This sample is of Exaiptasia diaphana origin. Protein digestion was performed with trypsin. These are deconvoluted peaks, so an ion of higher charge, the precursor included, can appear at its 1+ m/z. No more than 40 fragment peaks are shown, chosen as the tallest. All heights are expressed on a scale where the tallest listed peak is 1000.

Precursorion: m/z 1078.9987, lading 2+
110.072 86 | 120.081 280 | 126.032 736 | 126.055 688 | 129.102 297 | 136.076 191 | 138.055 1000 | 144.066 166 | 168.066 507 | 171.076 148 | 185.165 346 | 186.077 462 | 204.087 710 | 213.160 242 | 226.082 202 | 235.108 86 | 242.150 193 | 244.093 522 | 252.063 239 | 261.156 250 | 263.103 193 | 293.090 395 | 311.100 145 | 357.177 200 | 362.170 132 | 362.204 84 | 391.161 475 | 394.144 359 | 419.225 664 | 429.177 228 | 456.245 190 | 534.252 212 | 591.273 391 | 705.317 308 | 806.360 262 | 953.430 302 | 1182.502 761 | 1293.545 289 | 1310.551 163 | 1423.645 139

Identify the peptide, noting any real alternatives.
#1 VIQDFMIQGGDFTNGDGTGGK (confidence 99%)

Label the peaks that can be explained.
120.081: imm F
129.102: y1-H2O
185.165: a2
213.160: b2
261.156: y3
357.177: IQD internal
362.204: y4
391.161: QDF internal
394.144: DFM internal
419.225: y5
456.245: b4
534.252: y6
591.273: y7
705.317: y8
806.360: y9
953.430: y10
1182.502: y13
1293.545: y14-NH3
1310.551: y14
1423.645: y15

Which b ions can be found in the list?
b2 and b4.